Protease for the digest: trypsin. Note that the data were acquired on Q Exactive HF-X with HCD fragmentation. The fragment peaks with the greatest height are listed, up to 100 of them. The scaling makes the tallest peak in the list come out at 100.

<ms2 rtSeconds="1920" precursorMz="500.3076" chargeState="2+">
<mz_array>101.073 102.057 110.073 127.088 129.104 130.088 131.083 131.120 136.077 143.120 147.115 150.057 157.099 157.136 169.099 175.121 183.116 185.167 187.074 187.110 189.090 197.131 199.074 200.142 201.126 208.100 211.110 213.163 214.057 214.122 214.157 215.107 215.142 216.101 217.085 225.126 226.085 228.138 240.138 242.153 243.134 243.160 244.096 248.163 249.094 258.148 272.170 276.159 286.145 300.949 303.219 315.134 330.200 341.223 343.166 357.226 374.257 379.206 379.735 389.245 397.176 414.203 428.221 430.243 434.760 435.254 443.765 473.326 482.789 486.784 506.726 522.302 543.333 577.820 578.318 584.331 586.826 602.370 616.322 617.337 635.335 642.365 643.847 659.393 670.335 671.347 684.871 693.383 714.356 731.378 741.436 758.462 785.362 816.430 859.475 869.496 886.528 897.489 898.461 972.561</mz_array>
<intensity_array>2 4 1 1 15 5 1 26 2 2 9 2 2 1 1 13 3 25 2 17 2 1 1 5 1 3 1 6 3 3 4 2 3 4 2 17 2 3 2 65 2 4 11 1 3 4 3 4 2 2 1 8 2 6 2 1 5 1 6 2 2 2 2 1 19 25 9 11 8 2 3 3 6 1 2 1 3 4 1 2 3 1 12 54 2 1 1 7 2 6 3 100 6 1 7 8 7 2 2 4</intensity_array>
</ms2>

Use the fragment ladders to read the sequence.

Precursor m/z 500.3076 at 2+ works out to 998.601 Da neutral mass.

y ladder (C-terminus first), start = water + proton (19.018):
y1 175.121: +156.103 = R
y2 303.219: +128.098 = K
y3 374.257: +71.038 = A
y4 473.326: +99.069 = V
y5 602.370: +129.044 = E
y6 659.393: +57.023 = G
y7 758.462: +99.069 = V
y8 886.528: +128.066 = Q
From the end of the y ladder to the whole peptide (MH+): 113.08 = L/I

b-ion series, N-terminus onward, starting at 1.007 (a proton):
b2 242.153: +241.146 = a mass that would fit L/I + Q
b3 341.223: +99.070 = V

Spectrum assigned to IQVGEVAKR (calc. 998.587 Da). Note that the steps do not separate L from I.

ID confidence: very high, 99%
Peak assignments: 101.073 is Q immonium, 102.057 is E immonium, 129.104 is int. VG-CO, 157.099 is int. VG, 175.121 is y1, 187.074 is int. GE, 200.142 is int. AK, 214.157 is a2, 225.126 is b2-NH3, 228.138 is int. QV, 242.153 is b2, 286.145 is int. VGE, 303.219 is y2, 330.200 is y6++, 341.223 is b3, 357.226 is y3-NH3, 374.257 is y3, 379.735 is y7++, 414.203 is int. QVGE, 434.760 is y8-H2O++, 435.254 is y8-NH3++, 443.765 is y8++, 473.326 is y4, 602.370 is y5, 642.365 is y6-NH3, 659.393 is y6, 741.436 is y7-NH3, 758.462 is y7, 869.496 is y8-NH3, 886.528 is y8